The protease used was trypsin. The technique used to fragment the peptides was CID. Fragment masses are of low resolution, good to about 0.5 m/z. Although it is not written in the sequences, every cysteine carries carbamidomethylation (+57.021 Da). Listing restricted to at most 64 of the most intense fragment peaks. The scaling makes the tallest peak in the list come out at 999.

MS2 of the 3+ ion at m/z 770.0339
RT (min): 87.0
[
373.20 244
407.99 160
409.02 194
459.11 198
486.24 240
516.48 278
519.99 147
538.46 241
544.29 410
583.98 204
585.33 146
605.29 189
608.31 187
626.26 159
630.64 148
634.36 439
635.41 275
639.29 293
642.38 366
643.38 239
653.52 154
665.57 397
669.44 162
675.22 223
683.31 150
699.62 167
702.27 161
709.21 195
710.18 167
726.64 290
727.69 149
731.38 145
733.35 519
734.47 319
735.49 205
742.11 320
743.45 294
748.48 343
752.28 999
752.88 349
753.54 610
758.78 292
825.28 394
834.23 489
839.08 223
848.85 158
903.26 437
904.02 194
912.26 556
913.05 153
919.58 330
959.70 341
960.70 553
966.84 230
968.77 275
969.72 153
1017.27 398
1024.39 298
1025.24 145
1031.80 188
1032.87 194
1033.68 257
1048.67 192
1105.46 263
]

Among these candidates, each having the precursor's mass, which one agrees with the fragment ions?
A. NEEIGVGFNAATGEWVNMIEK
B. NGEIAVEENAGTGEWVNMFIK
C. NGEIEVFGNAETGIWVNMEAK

Candidate A.

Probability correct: 0.99
Labelled peaks:
ion	m/z
y17^2	912.26
b18^2 or b9	960.70
y6	733.35
y15^2	834.23
y5	634.36
b19^2	1017.27
b6	642.38
y7	919.58
y6 iso1	734.47
y11^2	639.29
b10^2	516.48
y18^2	968.77
y9	1105.46
b3	373.20
b4	486.24
y12^2	675.22
y8	1048.67